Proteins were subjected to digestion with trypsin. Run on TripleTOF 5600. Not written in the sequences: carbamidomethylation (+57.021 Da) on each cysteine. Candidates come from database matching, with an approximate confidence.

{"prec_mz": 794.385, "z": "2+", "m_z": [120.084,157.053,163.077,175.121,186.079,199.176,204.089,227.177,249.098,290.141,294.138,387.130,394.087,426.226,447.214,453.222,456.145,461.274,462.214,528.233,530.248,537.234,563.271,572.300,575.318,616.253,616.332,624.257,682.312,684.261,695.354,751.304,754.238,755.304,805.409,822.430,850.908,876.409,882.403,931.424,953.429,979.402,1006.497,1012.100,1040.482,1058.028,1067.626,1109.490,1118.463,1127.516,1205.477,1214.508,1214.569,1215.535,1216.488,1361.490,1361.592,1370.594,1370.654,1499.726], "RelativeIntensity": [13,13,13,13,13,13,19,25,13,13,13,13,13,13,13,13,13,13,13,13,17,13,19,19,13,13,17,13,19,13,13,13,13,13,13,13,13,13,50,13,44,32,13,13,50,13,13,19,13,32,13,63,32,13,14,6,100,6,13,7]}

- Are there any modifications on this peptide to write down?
  No, there is none to report.

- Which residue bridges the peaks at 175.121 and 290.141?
  A difference of 115.020 is observed; it matches aspartate (D), residue mass 115.027.

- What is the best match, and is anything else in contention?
  LIFSSSAEAQTYDR (prob. 99%)

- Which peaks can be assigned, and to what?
  175.121 is y1 | 290.141 is y2 | 682.312 is y5 | 882.403 is y7 | 953.429 is y8 | 1040.482 is y9 | 1127.516 is y10 | 1214.508 is y11 | 1361.592 is y12 | 227.177 is b2 | 461.274 is b4 | 537.234 is y4-NH3 | 1109.490 is y10-H2O